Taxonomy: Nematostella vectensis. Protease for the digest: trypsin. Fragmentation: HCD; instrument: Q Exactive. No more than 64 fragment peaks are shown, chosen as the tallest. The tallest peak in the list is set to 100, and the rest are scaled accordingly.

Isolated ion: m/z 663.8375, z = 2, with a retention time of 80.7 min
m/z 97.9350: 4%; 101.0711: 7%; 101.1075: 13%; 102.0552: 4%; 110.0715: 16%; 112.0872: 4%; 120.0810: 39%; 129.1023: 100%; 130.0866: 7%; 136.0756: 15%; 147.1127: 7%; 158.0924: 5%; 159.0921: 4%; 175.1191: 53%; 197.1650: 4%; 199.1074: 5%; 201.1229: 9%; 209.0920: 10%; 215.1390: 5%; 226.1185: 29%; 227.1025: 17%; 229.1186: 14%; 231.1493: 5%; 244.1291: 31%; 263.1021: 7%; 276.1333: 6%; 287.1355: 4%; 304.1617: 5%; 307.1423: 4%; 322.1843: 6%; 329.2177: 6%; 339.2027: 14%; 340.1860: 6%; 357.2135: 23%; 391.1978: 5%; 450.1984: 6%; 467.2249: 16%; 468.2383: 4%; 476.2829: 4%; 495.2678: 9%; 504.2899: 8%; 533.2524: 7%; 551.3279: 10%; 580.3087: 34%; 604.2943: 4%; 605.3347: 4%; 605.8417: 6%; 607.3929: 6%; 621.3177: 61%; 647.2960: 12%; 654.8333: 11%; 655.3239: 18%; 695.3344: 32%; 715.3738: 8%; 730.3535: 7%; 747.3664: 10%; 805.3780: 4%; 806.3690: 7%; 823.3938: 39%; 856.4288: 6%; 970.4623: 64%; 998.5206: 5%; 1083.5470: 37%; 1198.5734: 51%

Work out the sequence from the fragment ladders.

Precursor record: m/z 663.8375 | charge 2+ | neutral mass 1325.660 Da.

y ladder from the C-terminus, baseline water + proton = 19.018:
y1 175.1191: +156.1013 = R
y2 304.1617: +129.0426 = E
y3 467.2249: +163.0632 = Y
y4 580.3087: +113.0838 = L/I
y5 695.3344: +115.0257 = D
y6 823.3938: +128.0594 = Q
y7 970.4623: +147.0685 = F
y8 1083.5470: +113.0847 = L/I
y9 1198.5734: +115.0264 = D
From the final y ion to the full peptide (MH+): 128.09 = K

For the b series, read from the N-terminus and start from a proton (1.007):
b2 244.1291: +243.1218 = maybe D + K, or R + S; order not shown
b3 357.2135: +113.0844 = L/I
b 747.3664: +390.1529 = a gap, left open

Peptide matched to the spectrum: KDIFQDIYER, computed mass 1325.662 Da. Note that the steps do not separate L from I.

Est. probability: 99%
Fragment ions: 175.1191 (y1) | 304.1617 (y2) | 467.2249 (y3) | 580.3087 (y4) | 695.3344 (y5) | 823.3938 (y6) | 970.4623 (y7) | 1083.5470 (y8) | 1198.5734 (y9) | 244.1291 (b2) | 357.2135 (b3) | 747.3664 (b6) | 158.0924 (y1-NH3) | 287.1355 (y2-NH3) | 450.1984 (y3-NH3) | 805.3780 (y6-H2O) | 806.3690 (y6-NH3) | 226.1185 (b2-H2O) | 227.1025 (b2-NH3) | 339.2027 (b3-H2O) | 340.1860 (b3-NH3) | 101.1075 (a1) | 329.2177 (a3) | 654.8333 (parent-H2O++) | 655.3239 (parent-NH3++) | 201.1229 (int(DI-CO)) | 229.1186 (int(DI)) | 276.1333 (int(FQ)) | 101.0711 (immonium Q) | 102.0552 (immonium E) | 112.0872 (immonium R-NH3) | 120.0810 (immonium F) | 136.0756 (immonium Y)